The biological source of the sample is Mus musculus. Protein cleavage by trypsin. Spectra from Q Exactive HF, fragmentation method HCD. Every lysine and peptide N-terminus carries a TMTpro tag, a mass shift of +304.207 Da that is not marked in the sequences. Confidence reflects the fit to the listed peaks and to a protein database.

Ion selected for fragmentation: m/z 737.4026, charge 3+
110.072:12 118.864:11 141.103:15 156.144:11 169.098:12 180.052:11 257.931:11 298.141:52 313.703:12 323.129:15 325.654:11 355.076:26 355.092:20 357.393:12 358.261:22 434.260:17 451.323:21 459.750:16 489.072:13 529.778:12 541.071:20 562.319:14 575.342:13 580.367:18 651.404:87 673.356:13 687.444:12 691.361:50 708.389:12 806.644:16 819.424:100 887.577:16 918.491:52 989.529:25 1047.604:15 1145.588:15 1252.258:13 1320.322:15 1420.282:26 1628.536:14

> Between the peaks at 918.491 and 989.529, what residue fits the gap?
They sit 71.038 apart, and that matches alanine (A) (residue mass 71.037).

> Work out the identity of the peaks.
  141.103 internal PA-CO
  169.098 internal PA
  298.141 internal PAE
  434.260 b1
  451.323 y1
  562.319 b3
  580.367 y2
  651.404 y3
  673.356 b4-H2O
  691.361 b4
  819.424 b5
  918.491 b6
  989.529 b7
  1047.604 y7
  1145.588 b9-H2O

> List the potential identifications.
  EAGEQVASSPAEVAEK - 0.99

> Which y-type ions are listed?
y1, y2, y3 and y7.

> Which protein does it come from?
3-hydroxyisobutyrate dehydrogenase, mitochondrial (Hibadh, Q99L13), residues 79 to 94.